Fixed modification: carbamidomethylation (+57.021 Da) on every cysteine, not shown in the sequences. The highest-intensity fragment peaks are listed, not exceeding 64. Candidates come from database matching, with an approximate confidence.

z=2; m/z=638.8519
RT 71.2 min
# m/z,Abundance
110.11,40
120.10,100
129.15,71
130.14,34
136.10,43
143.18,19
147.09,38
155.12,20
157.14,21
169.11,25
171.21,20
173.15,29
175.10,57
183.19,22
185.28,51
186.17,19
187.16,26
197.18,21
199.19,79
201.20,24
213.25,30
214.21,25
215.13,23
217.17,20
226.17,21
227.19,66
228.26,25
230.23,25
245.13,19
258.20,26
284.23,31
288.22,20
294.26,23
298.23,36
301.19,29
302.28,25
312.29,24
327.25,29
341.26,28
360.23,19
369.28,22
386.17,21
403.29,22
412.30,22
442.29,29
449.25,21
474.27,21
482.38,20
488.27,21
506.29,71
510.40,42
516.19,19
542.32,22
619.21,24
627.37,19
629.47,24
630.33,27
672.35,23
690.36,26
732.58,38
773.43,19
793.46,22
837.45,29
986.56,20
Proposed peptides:
* LLAAAFALPDM(ox)K	0.99
PTMs: oxidation on M11
Calculated mass: 1275.6897 Da
Precursor error: -0.4 ppm
Bonds covered: 9 of 11
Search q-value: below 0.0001
Residues whose order the peaks leave open: P9-D10
Peaks accounted for:
mz,ion
120.10,immonium F
129.15,y1-H2O
147.09,y1
199.19,a2
227.19,b2
294.26,y2
298.23,b3
341.26,a4
369.28,b4
412.30,a5
488.27,y4-H2O
506.29,y4
619.21,y5
672.35,y6-H2O
690.36,y6
837.45,y7

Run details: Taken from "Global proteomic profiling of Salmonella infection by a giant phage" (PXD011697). Material from Salmonella phage SPN3US was analysed. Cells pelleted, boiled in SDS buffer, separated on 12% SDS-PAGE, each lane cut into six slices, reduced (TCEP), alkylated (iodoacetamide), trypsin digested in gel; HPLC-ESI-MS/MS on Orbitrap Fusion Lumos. Sample conditions: material: cells; medium: M9CA medium with glucose. Proteins were proteolysed with trypsin. Mass spectrometer: Orbitrap Fusion Lumos. Low-resolution MS/MS; allow 0.5 m/z on fragment masses.